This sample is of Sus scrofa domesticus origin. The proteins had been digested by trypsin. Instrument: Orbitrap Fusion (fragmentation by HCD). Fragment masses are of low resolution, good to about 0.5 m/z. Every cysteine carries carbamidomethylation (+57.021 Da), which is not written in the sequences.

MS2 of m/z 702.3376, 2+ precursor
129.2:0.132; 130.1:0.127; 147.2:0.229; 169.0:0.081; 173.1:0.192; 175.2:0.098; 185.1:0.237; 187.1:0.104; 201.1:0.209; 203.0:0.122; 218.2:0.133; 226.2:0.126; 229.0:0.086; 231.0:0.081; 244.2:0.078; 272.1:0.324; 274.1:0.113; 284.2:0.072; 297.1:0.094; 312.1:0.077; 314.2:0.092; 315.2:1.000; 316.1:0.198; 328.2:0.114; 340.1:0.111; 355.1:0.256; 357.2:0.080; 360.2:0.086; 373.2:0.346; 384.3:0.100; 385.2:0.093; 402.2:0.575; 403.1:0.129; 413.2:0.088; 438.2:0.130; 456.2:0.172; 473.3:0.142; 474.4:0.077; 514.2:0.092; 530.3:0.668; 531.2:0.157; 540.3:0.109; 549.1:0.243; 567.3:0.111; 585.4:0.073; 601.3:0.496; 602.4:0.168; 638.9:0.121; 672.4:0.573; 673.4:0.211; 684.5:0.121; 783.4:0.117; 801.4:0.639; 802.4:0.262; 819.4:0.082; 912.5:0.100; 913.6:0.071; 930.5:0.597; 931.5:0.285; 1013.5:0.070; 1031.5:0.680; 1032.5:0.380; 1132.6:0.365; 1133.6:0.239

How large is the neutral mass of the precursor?
1402.661 Da; that is (m/z − 1.00728) times 2.

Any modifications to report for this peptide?
None.

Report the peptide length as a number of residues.
Length: 15 residues.

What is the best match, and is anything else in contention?
- GDVTTEEAAGASPAK 99%

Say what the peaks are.
129.2: y1-H2O, 147.2: y1, 173.1: b2, 218.2: y2, 244.2: a3, 272.1: b3, 297.1: y3-H2O, 315.2: y3, 355.1: b4-H2O, 373.2: b4, 402.2: y4, 403.1: y4 isotope, 456.2: b5-H2O, 473.3: y5, 530.3: y6, 531.2: y6 isotope, 585.4: b6-H2O, 601.3: y7, 602.4: y7 isotope, 672.4: y8, 673.4: y8 isotope, 783.4: y9-H2O, 801.4: y9, 802.4: y9 isotope, 930.5: y10, 1013.5: y11-H2O, 1031.5: y11, 1032.5: y11 isotope, 1132.6: y12, 1133.6: y12 isotope

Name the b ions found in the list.
b2, b3 and b4.